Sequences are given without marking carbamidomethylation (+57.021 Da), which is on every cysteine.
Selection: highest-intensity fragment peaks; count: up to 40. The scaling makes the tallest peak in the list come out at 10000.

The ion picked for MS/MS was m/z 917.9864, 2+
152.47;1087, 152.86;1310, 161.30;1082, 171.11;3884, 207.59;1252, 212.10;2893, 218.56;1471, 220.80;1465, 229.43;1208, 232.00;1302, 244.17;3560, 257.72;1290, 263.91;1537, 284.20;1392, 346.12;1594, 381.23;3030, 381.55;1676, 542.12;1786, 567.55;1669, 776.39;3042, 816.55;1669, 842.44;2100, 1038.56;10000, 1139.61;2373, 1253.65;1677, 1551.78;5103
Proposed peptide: AVLPNSNTPVSSTSVHPK
Estimated confidence: fairly high, 90%
Lower-ranked matches: -
PTMs: none | Monoisotopic mass: 1833.9585 Da | Bonds covered: 8 of 17 | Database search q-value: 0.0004 | From protein: T9SS type B sorting domain-containing protein (Fjoh_4934, A5FA40) | Location: 178-195 | Protein's organism: Flavobacterium johnsoniae | Measured neutral mass: 1833.958 Da | Peptide ends: one end was not made by the enzyme
Peak assignments:
  244.17 y2
  381.23 y3
  842.44 y8
  1038.56 y10
  1139.61 y11
  1253.65 y12
  1551.78 y15
  776.39 y15^2
  171.11 b2
  284.20 b3
  212.10 internal PN

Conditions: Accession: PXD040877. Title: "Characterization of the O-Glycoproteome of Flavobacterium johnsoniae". The origin of the sample is Flavobacterium johnsoniae UW101. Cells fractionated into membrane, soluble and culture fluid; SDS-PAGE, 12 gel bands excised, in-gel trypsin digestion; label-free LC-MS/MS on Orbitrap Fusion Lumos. Sample details: strain: UW101; extract: SDS-PAGE gel bands, trypsin digest. Digestion protease: trypsin. The peptides were measured on Orbitrap Fusion Lumos.